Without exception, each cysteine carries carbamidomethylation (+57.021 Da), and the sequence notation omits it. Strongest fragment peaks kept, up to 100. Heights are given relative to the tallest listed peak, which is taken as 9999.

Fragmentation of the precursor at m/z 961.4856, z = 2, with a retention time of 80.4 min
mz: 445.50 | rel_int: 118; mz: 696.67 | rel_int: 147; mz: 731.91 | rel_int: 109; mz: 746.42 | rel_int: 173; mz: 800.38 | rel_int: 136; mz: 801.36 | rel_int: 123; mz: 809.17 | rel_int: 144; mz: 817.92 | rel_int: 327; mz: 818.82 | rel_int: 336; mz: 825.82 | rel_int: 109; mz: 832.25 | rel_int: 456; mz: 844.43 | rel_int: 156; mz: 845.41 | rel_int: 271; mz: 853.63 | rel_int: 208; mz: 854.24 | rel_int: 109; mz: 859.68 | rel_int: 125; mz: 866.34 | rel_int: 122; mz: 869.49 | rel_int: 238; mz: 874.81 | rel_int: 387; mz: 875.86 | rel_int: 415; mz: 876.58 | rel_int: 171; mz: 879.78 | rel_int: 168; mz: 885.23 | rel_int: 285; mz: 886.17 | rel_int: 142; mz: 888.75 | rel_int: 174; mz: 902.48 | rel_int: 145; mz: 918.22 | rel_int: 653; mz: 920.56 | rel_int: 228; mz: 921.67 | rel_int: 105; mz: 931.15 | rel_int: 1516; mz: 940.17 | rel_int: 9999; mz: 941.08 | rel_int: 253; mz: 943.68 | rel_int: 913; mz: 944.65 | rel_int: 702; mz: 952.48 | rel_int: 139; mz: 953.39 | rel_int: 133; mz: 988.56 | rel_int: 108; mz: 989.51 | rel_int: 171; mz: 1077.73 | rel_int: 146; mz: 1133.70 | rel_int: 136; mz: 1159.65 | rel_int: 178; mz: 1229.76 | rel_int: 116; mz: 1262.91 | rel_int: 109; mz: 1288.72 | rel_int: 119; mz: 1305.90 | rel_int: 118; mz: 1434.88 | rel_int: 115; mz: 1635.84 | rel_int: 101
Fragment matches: none made
Top hit: no confident match
Observed mass: 1920.957 Da

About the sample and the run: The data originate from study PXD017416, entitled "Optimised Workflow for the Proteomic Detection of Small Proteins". Species sampled: Bacillus subtilis subsp. subtilis str. 168. Recorded for this sample: strain: 168 trp+; material: cells; extract: Lys-C digest; method: LTQ Orbitrap Elite, CID. Fragmentation | CID. Expect fragment mass errors of up to 0.5 m/z.